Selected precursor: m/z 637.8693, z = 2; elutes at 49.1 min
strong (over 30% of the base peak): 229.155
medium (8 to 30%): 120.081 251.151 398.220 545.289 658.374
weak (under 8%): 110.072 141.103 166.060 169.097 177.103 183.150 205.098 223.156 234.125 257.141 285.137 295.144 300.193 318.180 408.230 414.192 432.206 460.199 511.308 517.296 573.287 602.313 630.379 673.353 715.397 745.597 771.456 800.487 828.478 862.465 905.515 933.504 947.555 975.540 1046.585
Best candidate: LHFFLIGFAPL
Confidence: confident
Modified residues: none
Share of listed intensity explained: 90%
Bond coverage: 8 of 10
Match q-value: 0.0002
From protein: Tubulin beta chain (P10878)
Species: Toxoplasma gondii
Precursor neutral mass: 1273.724 Da
Peptide ends: one end was not made by the enzyme
Order taken from the database: L1-H2, P10-L11
Fragment ions:
| m/z | ion |
|---|---|
| 110.07 | imm H |
| 120.08 | imm F |
| 141.10 | int. AP-28 |
| 169.10 | int. AP |
| 177.10 | int. GF-28 |
| 205.10 | int. GF |
| 223.16 | a2 |
| 229.16 | y2 |
| 251.15 | b2 |
| 257.14 | int. HF-28 |
| 285.14 | int. HF |
| 295.14 | int. FF |
| 300.19 | y3 |
| 318.18 | int. IGF |
| 398.22 | b3 |
| 408.23 | int. FFL |
| 432.21 | int. HFF |
| 517.30 | a4 |
| 545.29 | b4 |
| 630.38 | a5 |
| 658.37 | b5 |
| 771.46 | b6 |
| 800.49 | a7 |
| 828.48 | b7 |
| 947.56 | a8 |
| 975.54 | b8 |
| 1046.59 | b9 |

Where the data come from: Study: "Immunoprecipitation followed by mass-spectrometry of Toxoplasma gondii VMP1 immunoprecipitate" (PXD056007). The biological material was derived from Toxoplasma gondii RH. Peptides were generated by digestion with trypsin. Run on Q Exactive HF, fragmented with HCD.